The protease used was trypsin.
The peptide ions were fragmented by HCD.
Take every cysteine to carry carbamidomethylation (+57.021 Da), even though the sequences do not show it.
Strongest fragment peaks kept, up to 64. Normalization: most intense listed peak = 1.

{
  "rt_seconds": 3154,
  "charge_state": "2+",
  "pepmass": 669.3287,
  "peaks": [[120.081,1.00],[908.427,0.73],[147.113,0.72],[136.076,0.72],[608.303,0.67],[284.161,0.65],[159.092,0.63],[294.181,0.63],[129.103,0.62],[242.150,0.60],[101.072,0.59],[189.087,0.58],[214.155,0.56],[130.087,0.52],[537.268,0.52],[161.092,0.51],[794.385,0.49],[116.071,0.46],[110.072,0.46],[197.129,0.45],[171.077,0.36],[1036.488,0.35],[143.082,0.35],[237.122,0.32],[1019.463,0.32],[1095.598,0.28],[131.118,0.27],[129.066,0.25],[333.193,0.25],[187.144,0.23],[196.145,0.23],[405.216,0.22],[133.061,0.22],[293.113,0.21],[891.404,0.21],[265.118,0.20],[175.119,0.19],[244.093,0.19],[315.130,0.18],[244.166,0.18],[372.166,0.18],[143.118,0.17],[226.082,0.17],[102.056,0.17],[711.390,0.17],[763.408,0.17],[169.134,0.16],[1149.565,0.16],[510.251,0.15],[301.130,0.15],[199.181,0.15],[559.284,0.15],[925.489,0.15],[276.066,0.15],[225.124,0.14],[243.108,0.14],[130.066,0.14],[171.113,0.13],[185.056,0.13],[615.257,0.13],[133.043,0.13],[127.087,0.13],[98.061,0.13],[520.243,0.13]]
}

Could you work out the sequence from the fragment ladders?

The precursor appears at m/z 669.3287 with charge 2+; its neutral mass is 1336.643 Da.

Series: y; read from: C-terminus; start: water plus a proton (19.018):
y1 147.113: +128.095 = K
y2 294.181: +147.068 = F
y4 537.268: +243.087 = possibly D + Q, or E + N, or G + W
y5 608.303: +71.035 = A
y6 794.385: +186.082 = W
y7 908.427: +114.042 = N
y8 1036.488: +128.061 = Q
y9 1149.565: +113.077 = L/I
Subtracting the last y ion from MH+: 188.09 = possibly S + T

Putting the steps together: [188.09 Da]LQNWA[243.087 Da]FK. This is not a full sequence. Read L as L or I.

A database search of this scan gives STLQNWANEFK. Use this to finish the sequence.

Gap 188.09 -> ST (188.080)
Gap 243.087 -> NE (243.086)
Calculated mass 1336.641 Da; observed 1336.643 Da.

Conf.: 99%
Ion assignments:
ion	m/z
y1	147.11
y2	294.18
y4	537.27
y5	608.30
y6	794.39
y7	908.43
y8	1036.49
y9	1149.57
b2	189.09
y1-H2O	129.10
y1-NH3	130.09
y3-H2O	405.22
y4-NH3	520.24
y7-NH3	891.40
y8-NH3	1019.46
b2-H2O	171.08
b3-H2O	284.16
a2	161.09
int. LQ-CO	214.16
int. NE-H2O	226.08
int. LQ	242.15
int. QN	243.11
int. NE	244.09
int. NW	301.13
int. ANE	315.13
int. NWA	372.17
Imm-Q	101.07
Imm-E	102.06
Imm-F	120.08
Imm-W	159.09